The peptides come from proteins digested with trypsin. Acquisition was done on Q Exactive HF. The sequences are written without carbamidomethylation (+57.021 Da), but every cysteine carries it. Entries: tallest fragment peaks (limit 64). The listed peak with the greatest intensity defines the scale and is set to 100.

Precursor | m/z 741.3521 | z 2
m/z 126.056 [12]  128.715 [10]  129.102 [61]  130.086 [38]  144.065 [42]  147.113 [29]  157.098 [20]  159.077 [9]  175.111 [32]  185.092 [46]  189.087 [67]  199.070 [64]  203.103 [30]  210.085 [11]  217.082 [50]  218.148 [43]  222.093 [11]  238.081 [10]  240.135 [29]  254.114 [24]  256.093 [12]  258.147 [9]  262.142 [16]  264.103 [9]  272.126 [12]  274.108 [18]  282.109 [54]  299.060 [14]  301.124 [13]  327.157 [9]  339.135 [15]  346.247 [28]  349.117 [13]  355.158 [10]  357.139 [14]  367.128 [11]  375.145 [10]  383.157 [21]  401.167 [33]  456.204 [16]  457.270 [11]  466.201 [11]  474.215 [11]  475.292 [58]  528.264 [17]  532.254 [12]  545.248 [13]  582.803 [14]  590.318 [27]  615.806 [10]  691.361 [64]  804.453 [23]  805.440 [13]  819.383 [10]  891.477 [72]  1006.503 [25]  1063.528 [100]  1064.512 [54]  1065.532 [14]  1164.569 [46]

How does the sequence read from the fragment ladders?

Precursor m/z 741.3521 at 2+ works out to 1480.690 Da neutral mass.

The y-ion series, read from the C-terminus, with a start of 19.018 (water plus a proton):
y1 147.113: +128.095 = K
y2 218.148: +71.035 = A
y3 346.247: +128.099 = K
y4 475.292: +129.045 = E
y5 590.318: +115.026 = D
y6 691.361: +101.043 = T
y7 804.453: +113.092 = L/I
y8 891.477: +87.024 = S
y9 1006.503: +115.026 = D
y10 1063.528: +57.025 = G
y11 1164.569: +101.041 = T
Taking the last y ion from MH+ leaves 317.13 = tentatively M + W, order unknown

These steps get as far as (317.13 Da)TGDSLTDEKAK, leaving the gaps open. L is written for L/I.

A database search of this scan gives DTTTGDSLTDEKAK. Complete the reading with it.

317.13 = DTT (calculated 317.122)
Its calculated mass is 1480.689 Da, and the precursor gives 1480.690.

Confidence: 99%
Interpreted peaks: {"129.102": "y1-H2O", "130.086": "y1-NH3", "147.113": "y1", "159.077": "TG internal", "185.092": "TT-H2O internal", "189.087": "a2", "199.070": "b2-H2O", "203.103": "TT internal", "217.082": "b2", "218.148": "y2", "240.135": "EK-H2O internal", "258.147": "EK internal", "346.247": "y3", "401.167": "b4-H2O", "457.270": "y4-H2O", "475.292": "y4", "590.318": "y5", "691.361": "y6", "804.453": "y7", "891.477": "y8", "1006.503": "y9", "1063.528": "y10", "1164.569": "y11"}